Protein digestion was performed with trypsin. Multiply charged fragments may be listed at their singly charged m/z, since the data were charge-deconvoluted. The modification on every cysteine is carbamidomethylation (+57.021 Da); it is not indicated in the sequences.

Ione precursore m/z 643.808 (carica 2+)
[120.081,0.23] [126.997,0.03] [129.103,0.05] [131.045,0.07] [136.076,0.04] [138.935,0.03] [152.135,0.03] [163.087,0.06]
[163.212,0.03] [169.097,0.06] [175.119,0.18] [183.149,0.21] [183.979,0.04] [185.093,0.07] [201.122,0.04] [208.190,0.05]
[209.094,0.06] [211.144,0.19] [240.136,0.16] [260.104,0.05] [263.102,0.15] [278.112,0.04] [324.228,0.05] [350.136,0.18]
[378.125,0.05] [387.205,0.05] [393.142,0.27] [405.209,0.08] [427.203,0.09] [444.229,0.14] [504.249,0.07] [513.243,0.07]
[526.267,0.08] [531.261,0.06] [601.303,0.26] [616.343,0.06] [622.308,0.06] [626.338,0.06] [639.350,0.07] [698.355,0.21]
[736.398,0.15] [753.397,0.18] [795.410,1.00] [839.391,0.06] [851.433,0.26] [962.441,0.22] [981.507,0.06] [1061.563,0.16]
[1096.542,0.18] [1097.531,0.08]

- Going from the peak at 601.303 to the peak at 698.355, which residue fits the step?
  Gap of 97.052 observed, consistent with residue mass 97.053 for proline (P).

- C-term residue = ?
  That is lysine (K).

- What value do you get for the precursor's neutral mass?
  1285.601 Da = 2 × (m/z − 1.00728).

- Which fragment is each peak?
  m/z 504.249: y4
m/z 601.303: y5 +P
m/z 698.355: y6 +P
m/z 795.410: y7 +P
m/z 131.045: b1 +[Carbamyl]-S
m/z 278.112: b2 +F
m/z 393.142: b3 +D
m/z 129.103: y1-H2O
m/z 260.104: b2-H2O
m/z 120.081: imm F

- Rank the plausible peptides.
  {"[Carbamyl]-SFDVPPPPMEK": "90%"}

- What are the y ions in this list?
  y4, y5, y6 and y7.

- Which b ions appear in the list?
  b1, b2 and b3.

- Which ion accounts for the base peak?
  m/z 795.410 = y7; the last 7 residues (PPPPMEK), charge 1+.